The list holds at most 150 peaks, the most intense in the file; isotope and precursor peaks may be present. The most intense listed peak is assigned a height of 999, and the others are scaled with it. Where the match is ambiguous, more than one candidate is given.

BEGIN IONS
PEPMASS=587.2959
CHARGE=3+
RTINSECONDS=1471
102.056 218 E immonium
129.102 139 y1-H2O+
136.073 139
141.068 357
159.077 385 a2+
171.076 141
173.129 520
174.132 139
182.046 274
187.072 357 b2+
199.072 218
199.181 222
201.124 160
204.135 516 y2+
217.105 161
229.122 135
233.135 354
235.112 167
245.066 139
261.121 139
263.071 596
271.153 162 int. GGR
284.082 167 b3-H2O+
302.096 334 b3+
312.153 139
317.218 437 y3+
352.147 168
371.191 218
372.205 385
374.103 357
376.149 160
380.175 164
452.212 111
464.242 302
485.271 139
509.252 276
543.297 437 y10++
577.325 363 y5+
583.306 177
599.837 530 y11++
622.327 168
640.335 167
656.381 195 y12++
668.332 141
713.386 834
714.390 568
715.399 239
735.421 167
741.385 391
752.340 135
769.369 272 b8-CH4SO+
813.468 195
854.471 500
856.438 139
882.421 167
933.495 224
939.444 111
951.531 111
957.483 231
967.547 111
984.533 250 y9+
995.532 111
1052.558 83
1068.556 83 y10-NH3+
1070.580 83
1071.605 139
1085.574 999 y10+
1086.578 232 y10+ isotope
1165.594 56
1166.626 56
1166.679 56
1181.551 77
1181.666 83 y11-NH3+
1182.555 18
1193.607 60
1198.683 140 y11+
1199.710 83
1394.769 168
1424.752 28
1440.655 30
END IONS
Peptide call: GEDM(+15.99)LITGGRHPYLGK, 0.99
Modified residues: oxidation on M4 | Share of listed intensity explained: 34% | Cleavages seen: 9 of 15 | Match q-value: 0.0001 | Precursor neutral mass: 1758.866 Da

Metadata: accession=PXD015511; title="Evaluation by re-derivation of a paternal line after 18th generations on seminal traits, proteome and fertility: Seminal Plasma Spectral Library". The sample comes from Oryctolagus cuniculus. Sample details: strain: paternal line R; material: seminal plasma; extract: 1D SDS-PAGE gel slices, in-gel trypsin digest. The digestion used trypsin. MS/MS acquired on TripleTOF 5600.